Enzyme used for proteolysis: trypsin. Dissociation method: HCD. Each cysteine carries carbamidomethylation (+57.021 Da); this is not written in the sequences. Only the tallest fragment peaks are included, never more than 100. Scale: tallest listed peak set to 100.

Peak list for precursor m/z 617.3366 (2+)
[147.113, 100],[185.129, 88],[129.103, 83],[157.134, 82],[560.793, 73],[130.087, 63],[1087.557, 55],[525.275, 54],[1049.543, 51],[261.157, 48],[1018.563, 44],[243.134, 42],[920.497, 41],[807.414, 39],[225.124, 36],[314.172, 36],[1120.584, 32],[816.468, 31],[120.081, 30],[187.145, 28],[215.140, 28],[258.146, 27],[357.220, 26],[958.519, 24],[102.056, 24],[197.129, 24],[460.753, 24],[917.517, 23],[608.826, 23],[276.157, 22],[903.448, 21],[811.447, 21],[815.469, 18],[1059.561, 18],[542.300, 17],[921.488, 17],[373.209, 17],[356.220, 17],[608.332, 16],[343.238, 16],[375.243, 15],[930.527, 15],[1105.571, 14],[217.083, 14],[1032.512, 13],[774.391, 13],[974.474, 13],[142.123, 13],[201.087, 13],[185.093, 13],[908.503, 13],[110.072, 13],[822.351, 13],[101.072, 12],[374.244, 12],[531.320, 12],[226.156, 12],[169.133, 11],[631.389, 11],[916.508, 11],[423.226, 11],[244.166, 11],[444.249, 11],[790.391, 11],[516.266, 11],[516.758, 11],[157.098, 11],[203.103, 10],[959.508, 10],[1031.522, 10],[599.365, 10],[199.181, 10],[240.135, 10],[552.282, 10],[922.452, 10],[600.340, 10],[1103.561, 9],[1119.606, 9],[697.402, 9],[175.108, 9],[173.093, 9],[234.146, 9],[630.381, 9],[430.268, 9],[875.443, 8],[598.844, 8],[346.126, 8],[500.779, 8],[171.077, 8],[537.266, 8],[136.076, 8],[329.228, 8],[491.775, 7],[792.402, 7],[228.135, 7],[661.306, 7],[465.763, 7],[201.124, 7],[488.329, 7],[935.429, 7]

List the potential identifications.
1) LAELNRNFEK (almost certain, 99%)

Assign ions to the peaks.
- 147.113: y1
- 276.157: y2
- 423.226: y3
- 537.266: y4
- 807.414: y6
- 920.497: y7
- 460.753: y7++
- 1049.543: y8
- 525.275: y8++
- 1120.584: y9
- 560.793: y9++
- 185.129: b2
- 314.172: b3
- 697.402: b6
- 811.447: b7
- 958.519: b8
- 1087.557: b9
- 129.103: y1-H2O
- 130.087: y1-NH3
- 258.146: y2-H2O
- 790.391: y6-NH3
- 1031.522: y8-H2O
- 1032.512: y8-NH3
- 516.266: y8-H2O++
- 516.758: y8-NH3++
- 1103.561: y9-NH3
- 552.282: y9-NH3++
- 157.134: a2
- 1059.561: a9
- 608.332: p-H2O++
- 608.826: p-NH3++
- 173.093: int(AE-CO)
- 201.087: int(AE)
- 215.140: int(EL-CO)
- 225.124: int(EL-H2O)
- 228.135: int(LN)
- 243.134: int(EL)
- 102.056: Imm-E
- 120.081: Imm-F

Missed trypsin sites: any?
The peptide has 1, after R6.